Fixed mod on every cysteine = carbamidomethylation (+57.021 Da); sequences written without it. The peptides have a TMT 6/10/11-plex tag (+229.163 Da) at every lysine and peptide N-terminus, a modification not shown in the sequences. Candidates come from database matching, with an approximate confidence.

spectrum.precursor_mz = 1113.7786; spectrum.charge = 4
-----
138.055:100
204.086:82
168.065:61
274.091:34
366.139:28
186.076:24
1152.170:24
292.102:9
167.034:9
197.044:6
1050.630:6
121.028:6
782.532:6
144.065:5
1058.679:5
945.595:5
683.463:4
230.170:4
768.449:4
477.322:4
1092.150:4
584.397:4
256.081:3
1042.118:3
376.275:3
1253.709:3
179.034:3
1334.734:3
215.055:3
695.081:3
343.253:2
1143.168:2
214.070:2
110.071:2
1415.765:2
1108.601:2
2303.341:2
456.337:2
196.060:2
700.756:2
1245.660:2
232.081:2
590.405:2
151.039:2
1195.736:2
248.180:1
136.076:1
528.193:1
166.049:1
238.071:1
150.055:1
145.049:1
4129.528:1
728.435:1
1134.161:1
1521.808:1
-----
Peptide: LLQVVYLHSNNITK carrying about 2352 Da of N-glycan of unsettled composition (confidence 90%)
Annotated peaks:
H immonium	110.07
Y immonium	136.08
HexNAc fragment oxonium	138.06
HexNAc fragment oxonium	144.07
HexNAc-2H2O oxonium	168.07
HexNAc-H2O oxonium	186.08
HexNAc oxonium	204.09
intact tag	230.17
NeuAc-H2O oxonium	274.09
NeuAc oxonium	292.10
b1	343.25
HexHexNAc oxonium	366.14
y1	376.28
b2	456.34
y2	477.32
Hex2HexNAc oxonium	528.19
b3	584.40
y3	590.41
b4	683.46
Y0^3+	700.76
Y1^3+	768.45
b5	782.53
b6	945.60
Y0^2+	1050.63
b7	1058.68
Y1^2+	1152.17
b8	1195.74
Y2^2+	1253.71
Y3^2+	1334.73
Y4^2+	1415.77
Y1	2303.34

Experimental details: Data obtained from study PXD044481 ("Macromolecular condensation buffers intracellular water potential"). The biological material was derived from Mus musculus. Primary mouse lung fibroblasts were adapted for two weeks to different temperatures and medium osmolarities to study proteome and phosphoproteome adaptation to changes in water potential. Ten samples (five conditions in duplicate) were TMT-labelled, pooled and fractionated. Sample details: material: primary lung fibroblasts; tmt channels: control, hypoosmotic, hyperosmotic, low temperature, high temperature (duplicates) mixed in one run. The proteins underwent trypsin digestion. Measured on Q Exactive (HCD).